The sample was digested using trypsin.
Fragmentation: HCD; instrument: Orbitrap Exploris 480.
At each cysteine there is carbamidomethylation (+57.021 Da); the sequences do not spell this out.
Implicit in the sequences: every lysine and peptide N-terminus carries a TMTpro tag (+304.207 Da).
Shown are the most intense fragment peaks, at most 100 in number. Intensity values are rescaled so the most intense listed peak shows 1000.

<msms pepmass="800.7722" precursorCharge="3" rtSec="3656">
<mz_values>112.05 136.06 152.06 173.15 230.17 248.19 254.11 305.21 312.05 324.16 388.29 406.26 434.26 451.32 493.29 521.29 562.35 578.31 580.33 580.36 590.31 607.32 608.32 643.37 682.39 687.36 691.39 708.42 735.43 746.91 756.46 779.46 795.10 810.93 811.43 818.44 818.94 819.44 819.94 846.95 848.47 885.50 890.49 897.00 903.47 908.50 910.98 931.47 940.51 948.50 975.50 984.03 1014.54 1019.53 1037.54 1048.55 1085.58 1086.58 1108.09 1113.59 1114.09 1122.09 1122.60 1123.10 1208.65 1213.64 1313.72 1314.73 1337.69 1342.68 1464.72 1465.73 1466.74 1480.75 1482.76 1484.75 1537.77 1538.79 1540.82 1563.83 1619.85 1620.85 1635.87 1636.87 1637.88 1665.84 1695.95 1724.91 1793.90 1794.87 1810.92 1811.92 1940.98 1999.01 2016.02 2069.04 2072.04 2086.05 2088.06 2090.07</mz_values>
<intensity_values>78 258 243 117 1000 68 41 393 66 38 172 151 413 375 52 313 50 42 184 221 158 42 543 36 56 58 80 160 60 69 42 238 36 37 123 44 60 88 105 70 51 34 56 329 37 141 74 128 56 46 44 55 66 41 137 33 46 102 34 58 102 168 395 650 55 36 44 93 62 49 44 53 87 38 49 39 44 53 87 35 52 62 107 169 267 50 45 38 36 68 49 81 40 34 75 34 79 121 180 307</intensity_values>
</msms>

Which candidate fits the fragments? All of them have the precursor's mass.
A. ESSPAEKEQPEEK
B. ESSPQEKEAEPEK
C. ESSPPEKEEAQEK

C
Number of matched b and y ions: 12 for A, 12 for B and 22 for C.

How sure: 0.99
Annotated peaks: intact tag (305.21), PPE internal (324.16), a1 (406.26), b1 (434.26), y1 (451.32), a2 (493.29), b2 (521.29), y2-H2O (562.35), a3 (580.33), y2 (580.36), b3-H2O (590.31), b3 (608.32), b7++ (682.39), b4-H2O (687.36), y3-NH3 (691.39), y3 (708.42), y7++ (735.43), b8++ (746.91), PPEK internal (756.46), y4 (779.46), parent-NH3+++ (795.10), b9++ (811.43), b10++ (846.95), y9++ (848.47), PPEKE internal (885.50), y5-H2O (890.49), y10++ (897.00), a6 (903.47), y5 (908.50), b11++ (910.98), b6 (931.47), y11++ (940.51), b12++ (975.50), y12++ (984.03), PPEKEE internal (1014.54), y6-H2O (1019.53), y6 (1037.54), y9 (1695.95)